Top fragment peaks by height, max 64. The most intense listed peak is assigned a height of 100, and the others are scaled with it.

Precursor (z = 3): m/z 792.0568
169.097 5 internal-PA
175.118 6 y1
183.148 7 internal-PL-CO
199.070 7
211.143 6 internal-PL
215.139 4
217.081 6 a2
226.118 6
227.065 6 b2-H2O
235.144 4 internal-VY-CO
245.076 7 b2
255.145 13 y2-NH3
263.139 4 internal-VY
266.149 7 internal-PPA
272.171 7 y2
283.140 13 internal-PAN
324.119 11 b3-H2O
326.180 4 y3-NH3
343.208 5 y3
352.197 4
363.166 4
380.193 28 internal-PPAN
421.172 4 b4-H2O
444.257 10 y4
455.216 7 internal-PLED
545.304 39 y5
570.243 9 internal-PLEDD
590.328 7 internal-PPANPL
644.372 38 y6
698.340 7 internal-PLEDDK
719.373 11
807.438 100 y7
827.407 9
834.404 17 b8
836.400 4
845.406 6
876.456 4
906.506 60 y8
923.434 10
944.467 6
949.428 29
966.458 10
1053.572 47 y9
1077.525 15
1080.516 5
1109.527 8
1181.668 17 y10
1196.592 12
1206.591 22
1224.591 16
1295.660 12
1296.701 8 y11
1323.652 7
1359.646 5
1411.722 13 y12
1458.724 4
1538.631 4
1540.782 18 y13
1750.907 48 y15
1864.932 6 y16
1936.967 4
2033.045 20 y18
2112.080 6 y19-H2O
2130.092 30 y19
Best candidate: EDPPANPLEDDKFVYVTTAPR (almost certain, 99%)
PTMs: none
Formula: C106H160N26O36
Mass error: -0.1 ppm
Intensity explained: 74%
Backbone bonds with an ion: 17 of 20
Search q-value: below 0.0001
Protein match: Uncharacterized protein (g.17049, A0A1B6G0P0)

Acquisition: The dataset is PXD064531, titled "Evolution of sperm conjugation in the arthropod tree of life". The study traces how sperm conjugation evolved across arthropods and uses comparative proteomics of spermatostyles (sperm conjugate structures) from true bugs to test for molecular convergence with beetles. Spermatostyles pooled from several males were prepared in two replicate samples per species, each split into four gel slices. Experimental condition: organism: Cuerna striata; material: spermatostyles (pooled from several males); extract: SDS-PAGE gel slice, in-gel tryptic digest; fraction: gel slice 2. The proteins were cleaved with trypsin. The peptides were measured on Orbitrap Fusion Lumos.